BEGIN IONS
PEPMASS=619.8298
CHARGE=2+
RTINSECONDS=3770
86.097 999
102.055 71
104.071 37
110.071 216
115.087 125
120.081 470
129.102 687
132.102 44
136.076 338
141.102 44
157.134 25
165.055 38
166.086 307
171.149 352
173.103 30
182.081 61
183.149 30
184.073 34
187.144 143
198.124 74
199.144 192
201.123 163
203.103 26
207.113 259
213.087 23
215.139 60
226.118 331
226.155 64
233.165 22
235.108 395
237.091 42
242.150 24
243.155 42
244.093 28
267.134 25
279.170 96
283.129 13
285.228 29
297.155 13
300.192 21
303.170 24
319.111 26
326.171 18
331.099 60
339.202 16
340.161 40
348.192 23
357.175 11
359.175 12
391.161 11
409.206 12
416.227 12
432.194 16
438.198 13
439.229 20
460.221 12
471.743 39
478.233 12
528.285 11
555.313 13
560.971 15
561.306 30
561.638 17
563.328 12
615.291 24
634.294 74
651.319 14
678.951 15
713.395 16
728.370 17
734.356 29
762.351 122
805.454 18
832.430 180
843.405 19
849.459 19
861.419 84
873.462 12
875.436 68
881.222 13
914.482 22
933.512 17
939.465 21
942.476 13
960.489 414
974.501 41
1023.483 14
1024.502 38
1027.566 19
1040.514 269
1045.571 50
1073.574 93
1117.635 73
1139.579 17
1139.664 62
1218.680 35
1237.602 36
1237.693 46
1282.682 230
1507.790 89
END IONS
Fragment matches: y1 166.086, y2 279.170, y7 939.465, y8 1040.514, y9 1139.579, b2 199.144, b3 300.192, b7 832.430, b8 960.489, b9 1073.574, y5-H2O 651.319, y8-NH3 1023.483, b8-H2O 942.476, b8-H2O^2+ 471.743, b9-H2O^2+ 528.285, a2 171.149, a9 1045.571, int(VT) 201.123, int(QL) 242.150, int(DQ) 244.093, int(DQL) 357.175, int(FDQ) 391.161, imm L/I 86.097, imm F 120.081
Candidate: VVTNRFDQLF (99%)
Chemical formula: C57H87N15O16
Bond coverage: 6 of 9
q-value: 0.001
Order not fixed by the main ion series: N4-D7

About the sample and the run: The study's record names Homo sapiens and Human immunodeficiency virus 1. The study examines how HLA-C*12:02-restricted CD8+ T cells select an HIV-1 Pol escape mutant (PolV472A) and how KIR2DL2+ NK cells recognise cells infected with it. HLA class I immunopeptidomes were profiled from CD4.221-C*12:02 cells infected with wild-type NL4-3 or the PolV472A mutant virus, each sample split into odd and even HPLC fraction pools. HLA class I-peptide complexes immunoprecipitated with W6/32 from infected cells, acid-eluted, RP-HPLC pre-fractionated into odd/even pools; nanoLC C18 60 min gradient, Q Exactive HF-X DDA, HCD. Recorded for this sample: strain: CD4.221-C*12:02; material: B lymphoblastoid cells; treatment: HIV-1 NL4-3 PolV472A infection; genotype: virus Pol V472A mutant; time: 3 days post infection; extract: HLA class I peptides (W6/32 immunoprecipitation); fraction: even fraction pool. Digestion enzyme: none used.